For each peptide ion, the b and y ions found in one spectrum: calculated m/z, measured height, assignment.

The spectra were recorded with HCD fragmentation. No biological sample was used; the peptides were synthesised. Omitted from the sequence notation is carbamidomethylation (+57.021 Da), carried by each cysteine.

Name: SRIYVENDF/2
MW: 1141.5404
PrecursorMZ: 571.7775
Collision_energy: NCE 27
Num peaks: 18
166.086 56 y1
244.140 8 b2
260.648 1 b4++
281.113 32 y2
310.182 1 b5++
357.224 8 b3
374.703 2 b6++
395.156 8 y3
431.725 2 b7++
489.238 11 b8++
520.288 47 b4
524.199 4 y4
619.356 100 b5
623.267 2 y5
748.399 68 b6
862.442 44 b7
899.415 1 y7
977.469 80 b8

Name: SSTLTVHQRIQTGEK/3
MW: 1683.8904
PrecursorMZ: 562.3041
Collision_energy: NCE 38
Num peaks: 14
147.113 71 y1
175.071 26 b2
333.177 25 y3
434.225 32 y4
480.267 16 y8++
548.797 76 y9++
562.283 35 y5
598.331 51 y10++
648.855 100 y11++
705.397 68 y12++
755.920 40 y13++
799.436 17 y14++
959.527 24 y8
1096.586 36 y9

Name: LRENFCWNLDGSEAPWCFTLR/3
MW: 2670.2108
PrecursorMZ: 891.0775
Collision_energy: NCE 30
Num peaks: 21
175.119 12 y1
389.251 4 y3
490.245 31 y7++
513.278 4 b4
525.763 6 y8++
536.319 9 y4
560.753 4 b8++
617.295 7 b9++
660.346 10 b5
696.350 18 y5
820.377 20 b6
979.482 100 y7
1006.456 13 b7
1050.519 24 y8
1120.499 19 b8
1179.562 11 y9
1233.583 7 b9
1323.615 16 y11
1348.610 12 b10
1438.642 13 y12
1692.744 6 b14

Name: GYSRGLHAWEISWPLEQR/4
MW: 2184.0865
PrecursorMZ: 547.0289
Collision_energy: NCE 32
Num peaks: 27
175.119 8 y1
303.178 18 y2
321.682 59 y5++
386.198 4 b7++
414.722 1 y6++
421.717 12 b8++
432.220 31 y3
453.226 2 b12+++
464.225 1 b4
514.757 18 b9++
515.253 12 b13+++
545.304 40 y4
579.278 73 b10++
585.298 5 b15+++
634.331 5 b6
635.820 24 b11++
642.357 100 y5
672.341 1 y10++
679.336 33 b12++
707.859 1 y11++
771.390 11 b7
772.376 7 b13++
828.436 2 y6
842.427 11 b8
915.468 1 y7
1028.506 3 b9
1157.549 3 b10

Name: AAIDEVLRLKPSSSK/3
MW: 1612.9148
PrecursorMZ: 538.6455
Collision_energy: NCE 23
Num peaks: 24
143.081 18 b2
147.113 2 y1
253.134 1 y5++
256.166 5 b3
371.193 4 b4
373.724 1 y7++
434.748 2 b8++
451.775 2 y8++
491.290 50 b9++
500.235 1 b5
505.262 16 y5
508.317 2 y9++
555.338 4 b10++
557.851 6 y10++
599.304 2 b6
622.372 16 y11++
633.357 1 y6
679.886 73 y12++
734.412 3 b14++
736.428 100 y13++
746.441 1 y7
771.946 18 y14++
868.489 1 b8
981.573 2 b9